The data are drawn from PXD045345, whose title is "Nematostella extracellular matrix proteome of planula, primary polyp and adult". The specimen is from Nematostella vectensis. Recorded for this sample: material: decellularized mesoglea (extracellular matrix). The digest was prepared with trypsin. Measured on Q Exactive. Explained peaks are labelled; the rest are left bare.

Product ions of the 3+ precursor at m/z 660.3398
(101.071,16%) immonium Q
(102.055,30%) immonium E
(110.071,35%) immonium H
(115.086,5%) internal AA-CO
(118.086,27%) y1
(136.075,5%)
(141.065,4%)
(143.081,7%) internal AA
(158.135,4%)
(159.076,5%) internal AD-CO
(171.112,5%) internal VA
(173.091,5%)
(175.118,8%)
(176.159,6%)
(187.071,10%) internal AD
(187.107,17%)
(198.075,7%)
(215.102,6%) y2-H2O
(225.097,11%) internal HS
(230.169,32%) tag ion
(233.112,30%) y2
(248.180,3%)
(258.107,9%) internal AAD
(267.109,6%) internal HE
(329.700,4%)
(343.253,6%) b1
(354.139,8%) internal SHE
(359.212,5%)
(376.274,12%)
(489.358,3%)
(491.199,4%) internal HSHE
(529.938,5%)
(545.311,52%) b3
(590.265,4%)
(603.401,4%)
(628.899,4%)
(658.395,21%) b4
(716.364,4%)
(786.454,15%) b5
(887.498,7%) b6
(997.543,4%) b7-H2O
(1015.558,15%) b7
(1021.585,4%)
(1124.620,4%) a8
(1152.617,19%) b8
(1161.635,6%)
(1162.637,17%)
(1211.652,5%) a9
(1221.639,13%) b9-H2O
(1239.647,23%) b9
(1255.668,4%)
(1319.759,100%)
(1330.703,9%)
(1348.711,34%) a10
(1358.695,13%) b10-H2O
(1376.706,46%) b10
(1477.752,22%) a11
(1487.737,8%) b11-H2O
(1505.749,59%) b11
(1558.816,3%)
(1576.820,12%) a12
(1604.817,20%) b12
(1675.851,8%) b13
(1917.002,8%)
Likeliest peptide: (+229.16)-LSDLQTQHSHEVAADV (near certain)
Modifications: a TMT 6/10/11-plex tag on the N-terminus
Elemental formula: C81[13C]4H136N23[15N]O30
Theoretical neutral mass: 1977.9959 Da
Precursor error: +0.9 ppm
Intensity explained: 72%
Cleavages seen: 14 of 15
Protein match: DNA-directed RNA polymerase II subunit RPB3 (NEMVEDRAFT_v1g190101, A7SI64)
Position in protein: 256-271
Observed mass: 1977.998 Da
Peptide ends: one end was not made by the enzyme